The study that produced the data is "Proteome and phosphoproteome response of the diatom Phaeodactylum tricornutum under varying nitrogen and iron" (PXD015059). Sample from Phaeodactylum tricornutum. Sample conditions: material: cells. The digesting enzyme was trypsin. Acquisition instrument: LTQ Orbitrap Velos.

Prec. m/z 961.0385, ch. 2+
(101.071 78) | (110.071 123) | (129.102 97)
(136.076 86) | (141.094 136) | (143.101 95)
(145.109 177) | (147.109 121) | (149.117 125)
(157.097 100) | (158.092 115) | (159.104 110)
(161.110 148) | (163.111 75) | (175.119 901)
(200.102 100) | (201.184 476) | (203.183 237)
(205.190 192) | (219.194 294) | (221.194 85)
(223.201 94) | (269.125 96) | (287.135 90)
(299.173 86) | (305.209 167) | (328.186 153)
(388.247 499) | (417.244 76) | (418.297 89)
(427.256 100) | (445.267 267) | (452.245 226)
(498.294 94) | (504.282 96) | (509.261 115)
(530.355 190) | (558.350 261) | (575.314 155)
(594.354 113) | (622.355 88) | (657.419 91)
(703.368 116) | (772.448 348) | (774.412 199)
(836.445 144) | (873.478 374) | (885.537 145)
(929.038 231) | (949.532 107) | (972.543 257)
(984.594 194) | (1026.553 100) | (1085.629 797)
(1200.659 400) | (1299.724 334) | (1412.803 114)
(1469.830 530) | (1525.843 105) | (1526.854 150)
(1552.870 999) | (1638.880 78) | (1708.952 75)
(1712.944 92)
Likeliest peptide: (itraq8)-M(ox)GLVDLVVAQASLER (99%)
Mods: an iTRAQ 8-plex tag on the N-terminus and oxidation on M1; Elemental formula: C76[13C]7H145N22[15N]O26S; Calculated mass: 1920.0657 Da; Precursor error: -1.7 ppm; Bonds covered: 13 of 14; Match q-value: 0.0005; Precursor neutral mass: 1920.062 Da
Matched peaks:
| m/z | ion |
|---|---|
| 175.119 | y1 |
| 1085.629 | y10 |
| 1469.830 | y14 |
| 1200.659 | y11 |
| 873.478 | y8 |
| 772.448 | b5-CH4SO |
| 1299.724 | y12 |
| 445.267 | b2-CH4SO |
| 558.350 | b3-CH4SO |
| 972.543 | y9 |
| 929.038 | parent-CH4SO++ |
| 452.245 | b1 |
| 774.412 | y7 |
| 575.314 | y5 |
| 328.186 | internal LVD |
| 885.537 | b6-CH4SO |
| 836.445 | b5 |
| 703.368 | y6 |
| 158.092 | y1-NH3 |
| 509.261 | b2 |
| 1412.803 | y13 |
| 594.354 | a3 |
| 949.532 | b6 |
| 427.256 | internal VDLV |
| 200.102 | internal AQ |
| 504.282 | y4 |
| 657.419 | b4-CH4SO |
| 287.135 | y2-NH3 |
| 622.355 | b3 |
| 299.173 | internal VAQ |
| 101.071 | immonium Q |
| 417.244 | y3 |